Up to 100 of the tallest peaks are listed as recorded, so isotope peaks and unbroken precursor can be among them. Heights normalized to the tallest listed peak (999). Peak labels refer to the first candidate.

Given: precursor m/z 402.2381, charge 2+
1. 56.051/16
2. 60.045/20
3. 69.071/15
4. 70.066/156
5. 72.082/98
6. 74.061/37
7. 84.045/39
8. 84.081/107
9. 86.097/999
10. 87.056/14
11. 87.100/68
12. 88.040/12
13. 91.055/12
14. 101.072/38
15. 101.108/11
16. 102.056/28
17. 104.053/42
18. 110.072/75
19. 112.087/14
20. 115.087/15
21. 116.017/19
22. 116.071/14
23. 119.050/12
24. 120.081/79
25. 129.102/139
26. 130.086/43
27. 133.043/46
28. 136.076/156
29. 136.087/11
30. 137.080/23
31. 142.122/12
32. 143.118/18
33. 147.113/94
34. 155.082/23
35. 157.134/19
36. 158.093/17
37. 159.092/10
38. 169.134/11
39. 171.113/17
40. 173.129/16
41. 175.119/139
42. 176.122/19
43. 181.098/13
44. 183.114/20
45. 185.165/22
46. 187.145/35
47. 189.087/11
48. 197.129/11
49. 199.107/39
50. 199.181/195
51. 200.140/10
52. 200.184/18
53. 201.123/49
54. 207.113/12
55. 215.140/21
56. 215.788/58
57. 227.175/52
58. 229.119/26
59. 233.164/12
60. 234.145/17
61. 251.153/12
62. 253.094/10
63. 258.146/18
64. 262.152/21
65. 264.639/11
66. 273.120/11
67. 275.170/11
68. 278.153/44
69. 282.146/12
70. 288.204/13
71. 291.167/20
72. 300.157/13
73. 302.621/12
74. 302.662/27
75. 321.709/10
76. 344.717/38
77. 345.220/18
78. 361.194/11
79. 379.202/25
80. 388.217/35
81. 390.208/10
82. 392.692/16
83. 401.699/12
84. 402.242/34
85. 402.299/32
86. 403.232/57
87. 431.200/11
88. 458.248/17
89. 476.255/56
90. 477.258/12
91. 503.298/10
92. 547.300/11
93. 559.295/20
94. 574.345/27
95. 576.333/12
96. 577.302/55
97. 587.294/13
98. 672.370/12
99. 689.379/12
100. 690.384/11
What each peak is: imm(P) at 70.07, imm(T) at 74.06, imm(K-17) at 84.08, imm(L/I) at 86.10, imm(L/I) isotope at 87.10, imm(K) at 101.11, imm(M) at 104.05, y1-18 at 129.10, y1-17 at 130.09, y1 at 147.11, int. TP-28 at 171.11, int. TP-18 at 181.10, int. LT-28 at 187.15, int. LT-18 at 197.13, int. TP at 199.11, a2 at 199.18, a2 isotope at 200.18, int. LT at 215.14, b2 at 227.18, y2 at 278.15, int. TPT-18 at 282.15, int. TPT at 300.16, y3-18 at 361.19, y3 at 379.20, y4-18 at 458.25, y4 at 476.26, y4 isotope at 477.26, y5-18 at 559.30, y5 at 577.30, y6-18 at 672.37
Matches:
- LLTPTMK, probability 99%
Error: -0.8 ppm
Intensity explained: 57%
Protein match: long-chain-fatty-acid--CoA ligase (EmuJ_000708900, A0A068Y8I0)
Residues: 725-731
Organism: Echinococcus multilocularis
Observed mass: 802.462 Da
Stretches of unproven order: none

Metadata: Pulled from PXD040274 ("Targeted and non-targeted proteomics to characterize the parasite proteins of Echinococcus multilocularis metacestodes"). Source organism: Echinococcus multilocularis. Conditions of this sample: material: metacestode vesicle tissue; method: nanoLC C18, Q Exactive, data-dependent label-free. The digestion used trypsin. Tandem mass spectra were obtained by HCD.